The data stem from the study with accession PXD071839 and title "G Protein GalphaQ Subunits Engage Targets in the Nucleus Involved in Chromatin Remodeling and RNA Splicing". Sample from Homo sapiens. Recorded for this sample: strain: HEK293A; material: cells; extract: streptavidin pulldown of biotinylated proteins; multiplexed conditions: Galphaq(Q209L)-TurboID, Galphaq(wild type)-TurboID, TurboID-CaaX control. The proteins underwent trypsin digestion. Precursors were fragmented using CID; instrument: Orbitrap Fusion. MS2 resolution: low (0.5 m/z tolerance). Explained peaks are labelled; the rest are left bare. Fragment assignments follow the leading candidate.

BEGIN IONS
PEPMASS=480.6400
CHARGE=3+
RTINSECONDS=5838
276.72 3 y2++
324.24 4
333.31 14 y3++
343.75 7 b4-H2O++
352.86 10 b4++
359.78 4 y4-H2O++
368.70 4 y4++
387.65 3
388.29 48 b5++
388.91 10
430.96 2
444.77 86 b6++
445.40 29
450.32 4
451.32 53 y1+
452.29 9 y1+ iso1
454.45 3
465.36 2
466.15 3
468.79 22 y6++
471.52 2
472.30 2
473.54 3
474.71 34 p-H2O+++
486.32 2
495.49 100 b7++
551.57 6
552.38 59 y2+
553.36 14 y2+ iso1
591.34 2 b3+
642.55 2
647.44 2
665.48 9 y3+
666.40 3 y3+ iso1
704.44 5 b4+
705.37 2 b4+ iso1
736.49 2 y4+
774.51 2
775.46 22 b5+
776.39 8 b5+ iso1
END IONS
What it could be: {"[TMTpro]-AQSLAITK[TMTpro]": 0.99}
Modifications: a TMTpro tag on the N-terminus and a TMTpro tag on K8; Formula: C52[13C]14H116N12[15N]4O18; Calculated mass: 1438.9005 Da; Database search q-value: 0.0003; From protein: Centriole and centriolar satellite protein OFD1 (OFD1, O75665); Residues: 415-422; Organism: Homo sapiens; Precursor neutral mass: 1438.898 Da; Order taken from the database: A1-Q2